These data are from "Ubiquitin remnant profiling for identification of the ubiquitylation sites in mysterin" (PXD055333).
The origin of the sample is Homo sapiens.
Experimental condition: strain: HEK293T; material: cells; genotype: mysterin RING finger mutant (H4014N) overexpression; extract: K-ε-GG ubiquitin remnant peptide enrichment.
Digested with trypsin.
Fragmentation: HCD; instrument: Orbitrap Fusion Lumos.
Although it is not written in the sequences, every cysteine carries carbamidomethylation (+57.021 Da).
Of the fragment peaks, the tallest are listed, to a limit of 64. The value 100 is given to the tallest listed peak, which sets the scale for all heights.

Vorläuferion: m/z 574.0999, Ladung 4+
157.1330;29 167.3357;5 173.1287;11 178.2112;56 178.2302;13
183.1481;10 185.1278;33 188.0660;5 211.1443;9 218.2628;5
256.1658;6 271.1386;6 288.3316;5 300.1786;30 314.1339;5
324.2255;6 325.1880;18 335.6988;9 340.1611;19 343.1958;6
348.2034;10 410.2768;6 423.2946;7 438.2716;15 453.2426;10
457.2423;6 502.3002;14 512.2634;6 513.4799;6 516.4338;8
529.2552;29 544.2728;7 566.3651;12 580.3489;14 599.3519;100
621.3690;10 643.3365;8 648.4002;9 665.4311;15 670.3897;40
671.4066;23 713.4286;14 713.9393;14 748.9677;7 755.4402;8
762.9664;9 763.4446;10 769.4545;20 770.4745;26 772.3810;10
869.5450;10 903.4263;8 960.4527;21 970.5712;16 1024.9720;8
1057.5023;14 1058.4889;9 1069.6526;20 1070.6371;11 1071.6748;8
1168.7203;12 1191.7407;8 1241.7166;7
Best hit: ALASLGK(gg)PLHPLLVVAPNQLK (high)
Modifications: a diglycine remnant of ubiquitin on K7
Elemental formula: C106H181N29O27
Error: +1.0 ppm
Intensity explained: 45%
Cleavages seen: 10 of 20
Organism: Homo sapiens
Precursor neutral mass: 2292.370 Da
Order not fixed by the main ion series: A1-L2, L5-K7, P8-H10, P11-L13, N18-K21
Annotation:
  599.3519 y5
  670.3897 y6
  185.1278 b2
  300.1786 y5(2+)
  157.1330 a2
  769.4545 y7
  340.1611 internal PNQ
  325.1880 b4-18
  438.2716 b5-18
  713.4286 b13(2+)
  502.3002 y4
  453.2426 internal PNQL
  348.2034 internal PLH
  762.9664 b14(2+)
  335.6988 y6(2+)
  755.4402 b7
  1191.7407 y11
  423.2946 internal PLLV
  324.2255 internal PLL
  256.1658 b3
  343.1958 b4